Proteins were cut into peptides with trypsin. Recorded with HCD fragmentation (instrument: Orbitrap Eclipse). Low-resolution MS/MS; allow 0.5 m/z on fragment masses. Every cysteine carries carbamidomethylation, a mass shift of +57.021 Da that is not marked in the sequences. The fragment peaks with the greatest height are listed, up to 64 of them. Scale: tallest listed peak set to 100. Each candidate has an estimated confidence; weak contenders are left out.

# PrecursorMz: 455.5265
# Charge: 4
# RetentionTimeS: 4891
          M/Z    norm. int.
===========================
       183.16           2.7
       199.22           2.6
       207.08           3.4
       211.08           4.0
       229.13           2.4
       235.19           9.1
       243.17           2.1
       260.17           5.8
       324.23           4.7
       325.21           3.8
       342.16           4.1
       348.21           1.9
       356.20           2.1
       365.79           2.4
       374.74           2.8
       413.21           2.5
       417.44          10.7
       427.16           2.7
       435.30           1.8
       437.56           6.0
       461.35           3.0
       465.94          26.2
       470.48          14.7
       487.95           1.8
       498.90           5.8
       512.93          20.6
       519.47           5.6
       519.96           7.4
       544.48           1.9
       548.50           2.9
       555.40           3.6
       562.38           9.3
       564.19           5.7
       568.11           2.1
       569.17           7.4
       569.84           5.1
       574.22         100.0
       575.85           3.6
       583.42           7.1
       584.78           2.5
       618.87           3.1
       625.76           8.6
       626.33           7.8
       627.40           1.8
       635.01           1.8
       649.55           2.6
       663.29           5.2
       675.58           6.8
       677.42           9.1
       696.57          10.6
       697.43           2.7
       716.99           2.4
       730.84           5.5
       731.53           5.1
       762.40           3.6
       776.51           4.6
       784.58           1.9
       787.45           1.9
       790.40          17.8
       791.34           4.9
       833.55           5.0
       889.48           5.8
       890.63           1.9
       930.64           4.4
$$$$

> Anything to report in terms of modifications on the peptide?
Nope.

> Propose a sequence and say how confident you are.
VYRDELLPHILPLLK, probability 99%

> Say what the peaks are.
a2 at 235.19; y2-NH3 at 243.17; y2 at 260.17; y7++ at 417.44; y8++ at 465.94; y4 at 470.48; b9++ at 562.38; y14+++ at 574.22; y5 at 583.42; b10++ at 618.87; b5 at 663.29; b11++ at 675.58; y6 at 696.57; y6 13C at 697.43; b6 at 776.51; y7 at 833.55; b7 at 889.48; b7 13C at 890.63; y8 at 930.64

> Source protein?
Transportin-1 (Tnpo1, Q8BFY9), residues 397 to 411.

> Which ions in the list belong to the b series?
b5, b6, b7, b9, b10 and b11.

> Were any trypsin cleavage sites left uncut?
n = 1; after R3.